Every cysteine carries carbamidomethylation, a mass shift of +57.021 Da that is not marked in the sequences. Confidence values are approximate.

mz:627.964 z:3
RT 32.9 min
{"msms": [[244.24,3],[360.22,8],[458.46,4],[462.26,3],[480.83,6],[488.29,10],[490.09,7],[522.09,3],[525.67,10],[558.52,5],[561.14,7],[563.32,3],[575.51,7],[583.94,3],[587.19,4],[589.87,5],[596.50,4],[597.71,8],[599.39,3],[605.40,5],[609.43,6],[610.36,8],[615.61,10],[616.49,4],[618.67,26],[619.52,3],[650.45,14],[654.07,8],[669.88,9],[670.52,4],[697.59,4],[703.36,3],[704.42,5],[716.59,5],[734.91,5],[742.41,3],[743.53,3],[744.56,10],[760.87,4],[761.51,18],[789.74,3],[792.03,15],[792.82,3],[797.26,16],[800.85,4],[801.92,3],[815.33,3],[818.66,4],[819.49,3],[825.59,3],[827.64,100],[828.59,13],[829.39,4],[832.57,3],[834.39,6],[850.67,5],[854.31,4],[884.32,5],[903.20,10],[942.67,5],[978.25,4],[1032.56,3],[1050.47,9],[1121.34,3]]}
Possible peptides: {"TLNNLM(ox)EAFAGESQANR": "99%"}
Modified residues: oxidation on M6; Chemical formula: C77H124N24O29S; Calculated monoisotopic mass: 1880.8687 Da; Intensity explained: 19%; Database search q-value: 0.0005; Stretches of unproven order: T1-L2, N3-M6, E7-A8, F9-A10, E12-S13, N16-R17
Ions assigned: y3 360.22, y4 488.29, y10²⁺ or b9²⁺ 525.67, b6 703.36, y6 704.42, y7 761.51, b15²⁺ 797.26, y15²⁺ 834.39, b8 903.20, b9 or y10 1050.47

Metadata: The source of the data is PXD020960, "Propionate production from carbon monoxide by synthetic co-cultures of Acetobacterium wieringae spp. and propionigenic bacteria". Species in the dataset: Acetobacterium wieringae and Anaerotignum neopropionicum DSM 3847. Conditions of this sample: strain: Acetobacterium wieringae strain JM + Anaerotignum neopropionicum DSM 3847; material: cell pellet; treatment: carbon monoxide with 20 mM acetate; medium: basal medium with 1 mM formate, 0.1 g/L yeast extract, 20 mM acetate, CO/N2/CO2 (50:30:20) headspace; time: day 15; extract: SDS lysate, in-gel trypsin digest; fraction: gel slice 3. The sample was digested using trypsin. The fragmentation method was CID, and the measurements were made on LTQ Orbitrap. Low-resolution MS/MS; allow 0.5 m/z on fragment masses.